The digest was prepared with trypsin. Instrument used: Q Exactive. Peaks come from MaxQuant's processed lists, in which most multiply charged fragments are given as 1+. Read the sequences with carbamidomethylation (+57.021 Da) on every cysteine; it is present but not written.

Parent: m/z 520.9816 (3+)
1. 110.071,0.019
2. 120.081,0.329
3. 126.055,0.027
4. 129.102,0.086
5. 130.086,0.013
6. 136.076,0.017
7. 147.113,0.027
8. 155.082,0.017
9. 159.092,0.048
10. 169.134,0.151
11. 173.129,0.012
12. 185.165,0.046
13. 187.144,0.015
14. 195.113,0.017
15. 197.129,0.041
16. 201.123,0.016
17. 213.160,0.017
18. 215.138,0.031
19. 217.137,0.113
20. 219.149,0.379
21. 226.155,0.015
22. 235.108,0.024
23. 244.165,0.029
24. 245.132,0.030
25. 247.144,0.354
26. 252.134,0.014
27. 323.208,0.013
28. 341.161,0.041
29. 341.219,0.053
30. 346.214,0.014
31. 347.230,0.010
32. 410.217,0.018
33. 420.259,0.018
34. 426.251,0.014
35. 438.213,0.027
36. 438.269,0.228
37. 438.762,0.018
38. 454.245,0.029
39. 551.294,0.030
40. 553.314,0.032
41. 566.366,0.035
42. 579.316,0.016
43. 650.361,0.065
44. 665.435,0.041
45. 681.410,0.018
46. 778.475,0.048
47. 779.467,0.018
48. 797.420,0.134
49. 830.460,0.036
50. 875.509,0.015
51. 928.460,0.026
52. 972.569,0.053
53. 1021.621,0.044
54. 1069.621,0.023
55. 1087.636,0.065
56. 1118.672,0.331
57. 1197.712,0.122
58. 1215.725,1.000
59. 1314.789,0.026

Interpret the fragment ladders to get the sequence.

The precursor m/z of 520.9816 at charge 3+ translates to a neutral mass of 1559.923 Da.

We read the y series from the C-terminus, starting from water plus a proton (19.018):
y1 147.113: +128.095 = K
y2 244.165: +97.052 = P
y3 341.219: +97.054 = P
y4 438.269: +97.050 = P
y5 566.366: +128.097 = K
y6 665.435: +99.069 = V
y(n) 1021.621: +356.186 = a gap of unknown composition
y(n) 1118.672: +97.051 = P
y(n) 1215.725: +97.053 = P
y(n) 1314.789: +99.064 = V
From the last y ion to the whole peptide (MH+): 246.14 = a gap that fits F + V (order open)

b series, N-terminal residue first, counted from a proton (1.007):
b2 247.144: +246.137 = a gap that fits F + V (order open)
b3 346.214: +99.070 = V

Putting the steps together: <246.137>VPP<356.186>VKPPPK. This is not a full sequence.

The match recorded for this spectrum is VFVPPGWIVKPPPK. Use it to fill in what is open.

246.137 Da is VF, whose residues add up to 246.137.
356.186 Da is GWI, whose residues add up to 356.185.
Calculated mass 1559.923 Da; observed 1559.923 Da.

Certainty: 0.99
Peak identities: 147.113 is y1+ | 244.165 is y2+ | 341.219 is y3+ | 438.269 is y4+ | 566.366 is y5+ | 665.435 is y6+ | 1021.621 is y9+ | 1118.672 is y10+ | 1215.725 is y11+ | 1314.789 is y12+ | 247.144 is b2+ | 346.214 is b3+ | 129.102 is y1-H2O+ | 130.086 is y1-NH3+ | 226.155 is y2-H2O+ | 323.208 is y3-H2O+ | 420.259 is y4-H2O+ | 219.149 is a2+ | 155.082 is int PG | 169.134 is int VP-CO | 185.165 is int IV-CO | 195.113 is int PP | 197.129 is int VP | 213.160 is int IV | 252.134 is int PPG | 341.161 is int PGW | 438.213 is int PPGW | 454.245 is int PGWI | 551.294 is int PPGWI | 553.314 is int PGWIV | 681.410 is int PGWIVK | 120.081 is imm(F) | 159.092 is imm(W)